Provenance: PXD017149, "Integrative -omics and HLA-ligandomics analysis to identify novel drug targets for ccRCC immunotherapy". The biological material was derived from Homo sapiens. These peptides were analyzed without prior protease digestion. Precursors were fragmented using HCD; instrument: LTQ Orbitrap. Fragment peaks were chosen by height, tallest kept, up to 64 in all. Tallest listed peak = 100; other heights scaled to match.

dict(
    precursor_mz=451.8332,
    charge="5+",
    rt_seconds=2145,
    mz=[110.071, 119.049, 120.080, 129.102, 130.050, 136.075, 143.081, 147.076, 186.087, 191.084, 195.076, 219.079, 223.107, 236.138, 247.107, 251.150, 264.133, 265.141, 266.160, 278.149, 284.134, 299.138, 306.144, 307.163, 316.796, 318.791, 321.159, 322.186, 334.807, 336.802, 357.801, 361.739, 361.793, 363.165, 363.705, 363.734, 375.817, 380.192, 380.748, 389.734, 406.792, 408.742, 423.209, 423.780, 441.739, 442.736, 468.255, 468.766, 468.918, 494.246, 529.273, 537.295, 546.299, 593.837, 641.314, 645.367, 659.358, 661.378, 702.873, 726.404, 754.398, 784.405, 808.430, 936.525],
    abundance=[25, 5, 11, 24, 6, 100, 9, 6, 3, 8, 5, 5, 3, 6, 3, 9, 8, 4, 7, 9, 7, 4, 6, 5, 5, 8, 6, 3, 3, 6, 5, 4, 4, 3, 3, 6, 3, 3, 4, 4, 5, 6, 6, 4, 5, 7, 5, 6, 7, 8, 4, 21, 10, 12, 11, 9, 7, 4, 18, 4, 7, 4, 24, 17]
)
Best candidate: NPKGQYYSMLHKYVNRKE [almost certain]
Modified residues: none
Formula: C101H155N29O28S
Explained intensity: 57%
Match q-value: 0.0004
Protein match: Calcium homeostasis modulator protein 6 (CALHM6, Q5R3K3)
Residues: 267-284
Measured neutral mass: 2254.130 Da
Order taken from the database: N1-Y6, N15-E18
Peak annotations:
110.071,imm(H)
130.050,y1-H2O
136.075,imm(Y)
186.087,GQ internal
191.084,SM-CO internal
195.076,b2-NH3
219.079,SM internal
251.150,LH internal
265.141,y4-NH3 2+
266.160,HK internal
322.186,b3-H2O
380.192,b4-NH3
468.766,y7 2+
468.918,y11 3+
529.273,y4-NH3
537.295,y8 2+
546.299,y4
593.837,y9 2+
645.367,y5
659.358,y10 2+
702.873,y11 2+
784.405,y12 2+
808.430,y6
936.525,y7